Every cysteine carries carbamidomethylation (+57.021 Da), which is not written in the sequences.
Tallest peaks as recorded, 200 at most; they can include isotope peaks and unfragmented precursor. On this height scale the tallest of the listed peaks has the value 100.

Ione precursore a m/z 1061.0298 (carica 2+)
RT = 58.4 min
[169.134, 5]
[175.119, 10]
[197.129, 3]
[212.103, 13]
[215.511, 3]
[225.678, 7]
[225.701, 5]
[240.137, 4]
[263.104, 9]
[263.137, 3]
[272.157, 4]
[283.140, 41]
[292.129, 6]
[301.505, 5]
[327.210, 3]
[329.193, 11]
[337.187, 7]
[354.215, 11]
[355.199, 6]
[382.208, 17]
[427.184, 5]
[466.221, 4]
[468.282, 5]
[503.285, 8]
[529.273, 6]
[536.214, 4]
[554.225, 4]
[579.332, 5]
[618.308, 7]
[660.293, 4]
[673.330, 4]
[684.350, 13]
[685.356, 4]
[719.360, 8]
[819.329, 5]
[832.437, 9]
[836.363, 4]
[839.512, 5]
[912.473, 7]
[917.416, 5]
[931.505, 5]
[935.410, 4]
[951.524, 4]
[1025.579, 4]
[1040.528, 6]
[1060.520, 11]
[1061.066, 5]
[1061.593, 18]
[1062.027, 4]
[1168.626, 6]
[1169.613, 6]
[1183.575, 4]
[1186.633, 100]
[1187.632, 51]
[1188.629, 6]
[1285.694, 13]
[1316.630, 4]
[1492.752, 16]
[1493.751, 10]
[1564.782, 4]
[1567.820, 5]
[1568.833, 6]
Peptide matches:
1. FDFGSPNAVPGTVLTDVEQK, high
Modifications: none; Formula: C95H145N23O32; Calculated mass: 2120.0426 Da; Error: +1.2 ppm; Backbone bonds with an ion: 9 of 19; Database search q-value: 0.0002; Protein's organism: Streptomyces peucetius; Residues whose order the peaks leave open: F1-D2, F3-S5, P6-A8, P10-T12, V17-K20
Annotated peaks: internal VP-CO = 169.134 | internal VP = 197.129 | internal PN = 212.103 | b2 = 263.104 | internal PNA = 283.140 | internal FGS = 292.129 | internal VPGT = 355.199 | internal PNAV = 382.208 | internal PGTVL = 468.282 | y4 = 503.285 | b5-H2O = 536.214 | b5 = 554.225 | y5 = 618.308 | y6 = 719.360 | b8-NH3 = 819.329 | y7 = 832.437 | b8 = 836.363 | b9-H2O = 917.416 | y8 = 931.505 | b9 = 935.410 | y11-H2O = 1168.626 | y11-NH3 = 1169.613 | y11 = 1186.633 | y11 13C = 1187.632 | y11 13C2 = 1188.629 | y12 = 1285.694 | y15 = 1567.820 | y15 13C = 1568.833

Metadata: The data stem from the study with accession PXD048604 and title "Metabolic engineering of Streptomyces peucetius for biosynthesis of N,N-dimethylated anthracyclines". Sample: Streptomyces peucetius subsp. caesius. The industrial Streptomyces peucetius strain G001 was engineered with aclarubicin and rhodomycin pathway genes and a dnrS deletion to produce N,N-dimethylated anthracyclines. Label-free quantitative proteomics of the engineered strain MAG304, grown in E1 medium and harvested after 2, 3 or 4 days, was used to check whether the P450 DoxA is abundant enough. The protein sample was treated with trypsin for digestion. Fragmentation was carried out by HCD, with Q Exactive HF as the instrument.